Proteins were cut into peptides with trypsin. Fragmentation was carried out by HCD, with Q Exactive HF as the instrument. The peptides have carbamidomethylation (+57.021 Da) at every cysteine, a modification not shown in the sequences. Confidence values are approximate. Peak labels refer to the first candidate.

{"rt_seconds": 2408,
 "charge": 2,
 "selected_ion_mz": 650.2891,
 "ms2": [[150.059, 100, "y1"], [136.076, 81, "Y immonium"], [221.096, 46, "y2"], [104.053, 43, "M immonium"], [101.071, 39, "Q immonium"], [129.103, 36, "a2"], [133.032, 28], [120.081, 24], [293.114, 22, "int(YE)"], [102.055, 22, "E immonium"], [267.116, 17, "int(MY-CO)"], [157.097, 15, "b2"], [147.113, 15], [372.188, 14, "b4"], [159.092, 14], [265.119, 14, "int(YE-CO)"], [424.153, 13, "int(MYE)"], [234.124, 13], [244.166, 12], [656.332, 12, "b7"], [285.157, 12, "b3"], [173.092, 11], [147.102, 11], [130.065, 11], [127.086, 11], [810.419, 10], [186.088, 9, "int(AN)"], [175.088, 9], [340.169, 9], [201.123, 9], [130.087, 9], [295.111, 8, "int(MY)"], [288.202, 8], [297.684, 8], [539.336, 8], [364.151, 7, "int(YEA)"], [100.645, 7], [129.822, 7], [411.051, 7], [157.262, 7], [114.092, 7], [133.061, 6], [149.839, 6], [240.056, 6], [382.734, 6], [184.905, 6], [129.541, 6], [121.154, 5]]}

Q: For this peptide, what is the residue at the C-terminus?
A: Methionine, written M.

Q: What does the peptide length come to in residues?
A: Peptide length = 12 residues.

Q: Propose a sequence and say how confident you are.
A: GVQSANVMYEAM
Confidence: near certain, 99%
Competing matches: none

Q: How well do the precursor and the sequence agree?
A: Expected m/z 650.2890; deviation +0.1 ppm.

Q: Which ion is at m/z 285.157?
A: Ion b3 is the peak at m/z 285.157: the first 3 residues (GVQ), charge 1+.

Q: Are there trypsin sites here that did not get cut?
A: No site was missed.

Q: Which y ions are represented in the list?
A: y1 and y2.